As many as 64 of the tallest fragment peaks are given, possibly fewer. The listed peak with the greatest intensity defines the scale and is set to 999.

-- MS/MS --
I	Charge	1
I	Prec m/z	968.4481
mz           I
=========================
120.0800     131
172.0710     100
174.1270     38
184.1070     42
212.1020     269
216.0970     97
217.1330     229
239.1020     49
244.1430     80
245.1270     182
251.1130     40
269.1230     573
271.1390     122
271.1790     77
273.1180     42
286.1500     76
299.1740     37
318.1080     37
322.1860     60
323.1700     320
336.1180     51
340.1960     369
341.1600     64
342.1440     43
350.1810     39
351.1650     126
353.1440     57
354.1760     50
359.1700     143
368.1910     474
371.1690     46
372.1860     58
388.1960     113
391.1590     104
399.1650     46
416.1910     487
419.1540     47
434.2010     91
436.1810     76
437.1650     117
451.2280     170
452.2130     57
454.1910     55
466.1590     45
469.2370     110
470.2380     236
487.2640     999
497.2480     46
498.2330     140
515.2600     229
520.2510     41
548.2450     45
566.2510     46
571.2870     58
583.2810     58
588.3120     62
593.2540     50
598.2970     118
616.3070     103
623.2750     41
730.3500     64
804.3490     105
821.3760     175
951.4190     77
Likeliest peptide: FPNGVTNGY
Match confidence: 99%
Monoisotopic mass: 967.4399 Da | Precursor mass error: +0.9 ppm | Explained intensity: 63% | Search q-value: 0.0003 | Precursor neutral mass: 967.441 Da | Order not shown by the fragments: G8-Y9
Annotation: 120.0800 imm F, 217.1330 a2, 239.1020 y2, 245.1270 b2, 269.1230 int. PNG, 271.1390 int. NGV, 273.1180 int. TNG, 353.1440 y3, 359.1700 b3, 368.1910 int. PNGV, 372.1860 int. NGVT, 388.1960 a4, 399.1650 b4-NH3, 416.1910 b4, 436.1810 y4-H2O, 437.1650 y4-NH3, 454.1910 y4, 469.2370 int. PNGVT, 487.2640 a5, 497.2480 b5-H2O, 498.2330 b5-NH3, 515.2600 b5, 583.2810 int. PNGVTN, 588.3120 a6, 593.2540 y6-NH3, 598.2970 b6-H2O, 616.3070 b6, 730.3500 b7, 804.3490 y8-NH3, 821.3760 y8, 951.4190 p-NH3

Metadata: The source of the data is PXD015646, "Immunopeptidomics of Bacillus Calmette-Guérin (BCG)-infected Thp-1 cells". The sample: organism: Homo sapiens infected with Mycobacterium bovis BCG; strain: THP-1; material: macrophage-like cells (PMA-differentiated); treatment: infection with BCG-GFP; extract: HLA class I-bound peptides (W6/32 immunoprecipitation); fraction: pooled odd HPLC fractions. The spectra come from peptides that were not subjected to protease digestion. Acquisition instrument: Orbitrap Fusion Lumos.